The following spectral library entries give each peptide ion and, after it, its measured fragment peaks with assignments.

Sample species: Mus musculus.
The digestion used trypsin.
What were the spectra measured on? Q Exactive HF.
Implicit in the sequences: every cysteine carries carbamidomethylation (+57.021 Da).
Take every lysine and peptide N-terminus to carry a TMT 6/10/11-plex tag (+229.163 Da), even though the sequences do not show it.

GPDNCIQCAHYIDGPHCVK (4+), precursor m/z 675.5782
120.081|20 133.043|22(immonium C(cam)) 136.076|5(immonium Y) 141.102|10 143.082|5 169.097|10 169.134|9 175.119|11 191.118|19 200.103|5
219.113|29 230.170|100(tag ion) 274.130|5 287.192|14(b1) 290.150|17 298.155|5 301.129|14 307.161|5 312.137|9 315.674|5
369.134|5(CAH internal) 375.273|8 376.276|97(y1) 386.259|15 386.720|5(y4++) 387.176|11 422.740|10 447.313|37 471.348|11 475.344|26(y2)
485.283|5 487.308|13 499.272|41(b3) 504.334|5 505.319|27 529.240|5(HYID internal) 560.361|15 578.354|18 597.383|6 600.392|13
613.314|44(b4) 618.404|19 635.375|40(y3) 677.813|9 682.336|18 689.385|9 691.811|10(b10++) 733.430|21 745.351|20(a5) 747.337|23
772.433|13(y4) 773.345|39(b5) 818.373|14 844.468|11 862.473|17 865.468|8 886.429|14(b6) 926.507|14(y6) 973.505|5 986.497|5(a7)
990.535|5 1014.491|12(b7) 1061.567|10 1195.624|5
P(correct): 99%

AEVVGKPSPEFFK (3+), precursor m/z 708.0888
120.081|12(immonium F) 136.076|2 141.102|3 169.097|3 173.150|6 175.119|2 176.160|5 186.153|6 188.160|6 199.108|3(PE-CO internal)
227.103|4(PE internal) 229.167|3 230.170|100(tag ion) 248.181|2 273.212|6(a1) 301.207|8(b1) 304.043|3 313.244|4 331.218|4 344.213|3
359.213|5 374.171|3(PEF internal) 376.276|30(y1) 386.260|4 402.256|4(a2) 415.286|5(GK internal) 416.234|7 430.250|24(b2) 443.282|3 447.313|4
458.281|2 473.329|3 490.319|2 501.324|12(a3) 505.318|2 507.316|5 507.839|7 521.837|10(b6++) 523.344|7(y2) 529.319|20(b3)
561.356|2(b7-H2O++) 599.882|3 628.387|7(b4) 641.374|2 642.377|3 658.372|8 670.413|9(y3) 685.409|5(b5) 690.444|3 702.436|7
726.926|4(b10++) 747.941|2(y9++) 771.456|6 778.432|3 797.480|3(y10++) 799.457|3(y4) 885.555|3 886.564|7 887.461|2 896.508|9(y5)
927.547|4 983.069|2 1080.594|10(y7) 1257.753|3
P(correct): 99%